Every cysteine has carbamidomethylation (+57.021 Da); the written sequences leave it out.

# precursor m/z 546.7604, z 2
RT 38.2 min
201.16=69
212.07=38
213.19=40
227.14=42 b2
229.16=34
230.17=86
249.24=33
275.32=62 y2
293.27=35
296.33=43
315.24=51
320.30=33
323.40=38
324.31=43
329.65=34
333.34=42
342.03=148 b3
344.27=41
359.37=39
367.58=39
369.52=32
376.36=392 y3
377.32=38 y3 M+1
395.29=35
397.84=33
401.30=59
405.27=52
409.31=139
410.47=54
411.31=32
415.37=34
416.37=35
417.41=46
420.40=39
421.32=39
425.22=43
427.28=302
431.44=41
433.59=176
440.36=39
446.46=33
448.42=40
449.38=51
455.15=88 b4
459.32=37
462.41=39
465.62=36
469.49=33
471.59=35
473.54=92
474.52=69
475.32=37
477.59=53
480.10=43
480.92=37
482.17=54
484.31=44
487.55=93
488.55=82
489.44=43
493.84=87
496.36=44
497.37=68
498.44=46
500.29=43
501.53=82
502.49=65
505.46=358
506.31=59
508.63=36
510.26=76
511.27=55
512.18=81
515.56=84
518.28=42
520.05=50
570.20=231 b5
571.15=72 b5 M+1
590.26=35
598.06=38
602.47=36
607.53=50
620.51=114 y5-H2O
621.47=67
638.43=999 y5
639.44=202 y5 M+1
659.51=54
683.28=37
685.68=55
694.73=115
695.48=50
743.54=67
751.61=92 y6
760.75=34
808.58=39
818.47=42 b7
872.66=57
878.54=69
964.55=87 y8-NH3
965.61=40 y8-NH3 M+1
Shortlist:
- [-17.0265]-QDDIDFTKK [very strong]
Chemical formula: C48H73N11O18; Monoisotopic mass: 1091.5135 Da; Mass error: -6.6 ppm; Bonds covered: 6 of 8; Protein's organism: Drosophila melanogaster; Measured neutral mass: 1091.506 Da

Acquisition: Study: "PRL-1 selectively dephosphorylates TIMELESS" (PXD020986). Species: Drosophila melanogaster. Sample details: strain: S2; material: cells, immunoprecipitated gel band. The protease used was trypsin. Spectra were acquired by CID fragmentation; the instrument was LTQ Orbitrap Elite. Low-resolution MS/MS; allow 0.5 m/z on fragment masses.